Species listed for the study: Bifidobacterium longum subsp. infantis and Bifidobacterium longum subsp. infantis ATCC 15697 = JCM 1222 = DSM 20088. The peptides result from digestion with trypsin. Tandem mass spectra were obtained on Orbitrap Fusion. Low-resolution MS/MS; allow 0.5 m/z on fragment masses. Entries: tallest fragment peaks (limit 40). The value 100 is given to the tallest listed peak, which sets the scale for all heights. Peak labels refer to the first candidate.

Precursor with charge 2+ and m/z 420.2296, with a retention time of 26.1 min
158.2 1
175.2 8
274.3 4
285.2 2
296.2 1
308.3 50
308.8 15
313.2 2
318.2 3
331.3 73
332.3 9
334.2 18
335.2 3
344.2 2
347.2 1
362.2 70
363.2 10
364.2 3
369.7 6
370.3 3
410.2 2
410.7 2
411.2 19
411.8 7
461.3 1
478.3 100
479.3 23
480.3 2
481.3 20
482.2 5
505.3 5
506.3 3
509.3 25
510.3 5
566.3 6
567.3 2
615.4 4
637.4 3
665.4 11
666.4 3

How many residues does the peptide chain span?
7 residues long.

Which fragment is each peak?
175.2,y(1) +R
274.3,y(2) +V
331.3,y(3) +G
478.3,y(4) +F
615.4,y(5) +H
308.3,y(5)++
362.2,b(3) +[Gln->pyro-Glu]-QLH
509.3,b(4) +F
566.3,b(5) +G
665.4,b(6) +V
313.2,y(3)-H2O
344.2,b(3)-H2O
334.2,a(3)
481.3,a(4)
637.4,a(6)
411.2,parent-H2O++
363.2,b(3) M+1
479.3,y(4) M+1
510.3,b(4) M+1
567.3,b(5) M+1
666.4,b(6) M+1

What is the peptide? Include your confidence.
[Gln->pyro-Glu]-QLHFGVR - firm

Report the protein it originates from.
Transketolase (Blon_1096, B7GQV6, Bifidobacterium longum), residues 434 to 440.

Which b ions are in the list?
b3, b4, b5 and b6.

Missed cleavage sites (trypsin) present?
No.

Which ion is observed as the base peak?
mz=478.3; ion=y(4); description=the last 4 residues (FGVR), charge 1+